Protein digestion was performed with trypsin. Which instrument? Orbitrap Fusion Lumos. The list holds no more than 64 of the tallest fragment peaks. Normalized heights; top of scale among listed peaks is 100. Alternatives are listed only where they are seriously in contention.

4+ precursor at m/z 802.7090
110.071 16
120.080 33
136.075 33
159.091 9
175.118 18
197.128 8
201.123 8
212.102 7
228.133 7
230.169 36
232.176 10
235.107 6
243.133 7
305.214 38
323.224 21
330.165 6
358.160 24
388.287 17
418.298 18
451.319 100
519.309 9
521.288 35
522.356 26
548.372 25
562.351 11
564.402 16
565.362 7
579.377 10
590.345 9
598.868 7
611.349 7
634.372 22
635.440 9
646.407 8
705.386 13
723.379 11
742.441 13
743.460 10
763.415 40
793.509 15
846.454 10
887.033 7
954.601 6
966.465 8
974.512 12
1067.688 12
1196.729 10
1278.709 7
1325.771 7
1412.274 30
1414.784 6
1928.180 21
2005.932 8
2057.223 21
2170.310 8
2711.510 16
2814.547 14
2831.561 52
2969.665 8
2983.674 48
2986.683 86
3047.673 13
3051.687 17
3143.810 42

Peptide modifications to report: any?
Reportable modification: yes; a TMTpro tag on the N-terminus, oxidation on M5, a TMTpro tag on K11 and a TMTpro tag on K19.

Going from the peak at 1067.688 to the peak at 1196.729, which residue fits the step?
The spacing comes out at 129.041. That corresponds to glutamate (E), residue mass 129.043.

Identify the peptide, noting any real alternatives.
(+304.21)-TDLEM(+15.99)QIEGLK(+304.21)EELAYLRK(+304.21)
P(correct): 0.98

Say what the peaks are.
imm(Y) 136.08
whole tag 305.21
int(DLE) 358.16
y1 451.32
b2 521.29
y7^2 598.87
b3 634.37
b4 763.42
b5-64 846.45
y5 954.60
b6-64 974.51
y6 1067.69
y7 1196.73
y16-18^2 1278.71
y8 1325.77
y11 1928.18
y12 2057.22
y13 2170.31

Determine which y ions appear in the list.
y1, y5, y6, y7, y8, y11, y12 and y13.

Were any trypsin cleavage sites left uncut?
2 altogether: after K11 and R18.

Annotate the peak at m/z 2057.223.
m/z 2057.223: y12, the last 12 residues (EGLKEELAYLRK), charge 1+.

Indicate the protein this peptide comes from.
Keratin, type I cytoskeletal 16 (KRT16, P08779, Homo sapiens), residues 235 to 253.